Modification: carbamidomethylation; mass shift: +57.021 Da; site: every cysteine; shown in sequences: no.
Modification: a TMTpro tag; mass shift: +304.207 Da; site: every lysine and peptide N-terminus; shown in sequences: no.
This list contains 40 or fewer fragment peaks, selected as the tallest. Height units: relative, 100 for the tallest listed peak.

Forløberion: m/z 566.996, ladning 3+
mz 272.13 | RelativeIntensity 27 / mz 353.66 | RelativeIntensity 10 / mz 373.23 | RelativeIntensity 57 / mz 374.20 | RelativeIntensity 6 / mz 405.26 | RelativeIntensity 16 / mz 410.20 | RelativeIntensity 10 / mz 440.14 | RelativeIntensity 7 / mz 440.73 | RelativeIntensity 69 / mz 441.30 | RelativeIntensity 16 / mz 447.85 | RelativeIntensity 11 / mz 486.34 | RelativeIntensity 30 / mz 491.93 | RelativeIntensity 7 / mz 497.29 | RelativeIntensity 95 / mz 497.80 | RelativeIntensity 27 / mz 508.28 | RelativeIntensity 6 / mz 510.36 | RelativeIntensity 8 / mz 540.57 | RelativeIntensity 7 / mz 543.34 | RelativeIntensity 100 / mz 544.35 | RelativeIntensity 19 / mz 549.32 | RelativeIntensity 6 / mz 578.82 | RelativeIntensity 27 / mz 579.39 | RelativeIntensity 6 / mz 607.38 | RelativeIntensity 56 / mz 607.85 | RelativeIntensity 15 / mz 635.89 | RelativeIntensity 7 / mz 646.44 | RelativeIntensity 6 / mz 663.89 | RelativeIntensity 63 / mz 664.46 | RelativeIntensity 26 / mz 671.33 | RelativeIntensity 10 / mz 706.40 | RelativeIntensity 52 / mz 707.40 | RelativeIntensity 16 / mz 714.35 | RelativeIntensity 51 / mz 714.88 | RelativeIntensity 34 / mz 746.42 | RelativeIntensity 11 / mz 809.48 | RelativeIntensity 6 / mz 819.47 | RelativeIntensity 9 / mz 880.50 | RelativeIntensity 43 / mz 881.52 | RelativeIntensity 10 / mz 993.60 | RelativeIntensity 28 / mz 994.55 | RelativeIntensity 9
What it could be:
  LVEYALYGITPR (99%)
Intensity explained: 80%
Residues whose order the peaks leave open: L1-E3, P11-R12
Matched peaks: 543.34: y5, 497.29: b6^2, 440.73: b5^2, 663.89: b9^2, 373.23: y3, 607.38: b8^2, 706.40: y6, 714.35: b10^2, 880.50: b5, 486.34: y4, 993.60: b6, 272.13: y2, 578.82: b7^2, 544.35: y5 iso1, 405.26: b4^2, 707.40: y6 iso1, 881.52: b5 iso1, 410.20: y7^2, 353.66: y6^2, 994.55: b6 iso1, 819.47: y7, 646.44: b3, 809.48: b4, 374.20: y3 iso1

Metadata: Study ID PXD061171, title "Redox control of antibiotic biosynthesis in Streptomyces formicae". Sample species: Streptomyces formicae. The protease here was trypsin. These are CID spectra acquired on Orbitrap Eclipse. Fragment m/z values are accurate only to about 0.5.